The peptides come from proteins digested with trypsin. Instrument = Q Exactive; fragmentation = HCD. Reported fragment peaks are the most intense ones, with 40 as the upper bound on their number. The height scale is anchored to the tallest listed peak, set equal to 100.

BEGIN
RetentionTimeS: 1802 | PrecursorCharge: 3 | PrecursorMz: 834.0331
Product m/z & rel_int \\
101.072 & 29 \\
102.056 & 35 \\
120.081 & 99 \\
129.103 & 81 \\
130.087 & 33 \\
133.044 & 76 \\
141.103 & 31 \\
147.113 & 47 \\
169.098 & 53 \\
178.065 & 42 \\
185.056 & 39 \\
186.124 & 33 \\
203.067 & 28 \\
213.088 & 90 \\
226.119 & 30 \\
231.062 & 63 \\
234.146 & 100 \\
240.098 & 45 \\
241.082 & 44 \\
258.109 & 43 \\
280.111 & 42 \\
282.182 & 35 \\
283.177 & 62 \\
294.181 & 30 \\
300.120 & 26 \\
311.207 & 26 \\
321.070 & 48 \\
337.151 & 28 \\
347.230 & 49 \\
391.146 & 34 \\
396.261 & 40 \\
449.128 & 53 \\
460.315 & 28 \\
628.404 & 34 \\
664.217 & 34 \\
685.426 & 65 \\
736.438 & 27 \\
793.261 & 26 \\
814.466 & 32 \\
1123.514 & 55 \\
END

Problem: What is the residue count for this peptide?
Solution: Its length is 21 residues.

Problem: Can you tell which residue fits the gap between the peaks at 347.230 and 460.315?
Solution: It works out to 113.085, which fits leucine or isoleucine (L/I) (residue mass 113.084).

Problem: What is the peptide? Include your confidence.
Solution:
  C[Carbamidomethyl]C[Carbamidomethyl]QSQEQEVC[Carbamidomethyl]FTEEGPALISK, probability 99%

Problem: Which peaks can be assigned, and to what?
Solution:
mz,ion
101.072,Imm-Q
102.056,Imm-E
120.081,Imm-F
129.103,y1-H2O
130.087,y1-NH3
133.044,a1
147.113,y1
226.119,internal GPA
234.146,y2
282.182,internal PAL
321.070,b2
347.230,y3
449.128,b3
460.315,y4
628.404,y6
664.217,b5
685.426,y7
793.261,b6
814.466,y8

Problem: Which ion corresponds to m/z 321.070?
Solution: Assignment for m/z 321.070: b2, i.e. the first 2 residues (CC), charge 1+.

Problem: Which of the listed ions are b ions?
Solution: b2, b3, b5 and b6.